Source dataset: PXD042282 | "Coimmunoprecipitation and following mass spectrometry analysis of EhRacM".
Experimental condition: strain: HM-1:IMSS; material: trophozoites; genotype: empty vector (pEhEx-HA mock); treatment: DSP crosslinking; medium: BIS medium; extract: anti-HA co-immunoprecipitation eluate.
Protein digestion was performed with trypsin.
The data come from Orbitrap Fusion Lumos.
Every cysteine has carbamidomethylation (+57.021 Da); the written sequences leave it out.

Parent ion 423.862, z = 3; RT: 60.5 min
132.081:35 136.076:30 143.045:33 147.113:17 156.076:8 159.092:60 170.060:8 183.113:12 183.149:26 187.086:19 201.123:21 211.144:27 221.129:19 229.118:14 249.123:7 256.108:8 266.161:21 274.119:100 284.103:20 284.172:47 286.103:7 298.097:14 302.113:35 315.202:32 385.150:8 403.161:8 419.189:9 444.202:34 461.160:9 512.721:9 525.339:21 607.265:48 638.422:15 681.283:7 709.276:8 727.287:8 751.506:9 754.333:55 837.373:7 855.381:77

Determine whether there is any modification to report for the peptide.
No modifications to list.

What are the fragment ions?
{"136.08": "immonium Y", "147.11": "y1", "159.09": "immonium W", "201.12": "a2", "221.13": "int. TF-CO", "229.12": "b2", "249.12": "int. TF", "266.16": "y2-H2O", "274.12": "int. DW-CO", "284.17": "y2", "298.10": "int. CH", "302.11": "int. DW", "385.15": "int. DWT-H2O", "403.16": "int. DWT", "419.19": "y6-H2O^2", "444.20": "y3", "461.16": "int. YCH", "512.72": "y7-NH3^2", "607.27": "y4", "754.33": "y5", "837.37": "y6-H2O", "855.38": "y6"}

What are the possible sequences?
IDWTFYCHK
Assignment confidence: 99%
Close rivals: none found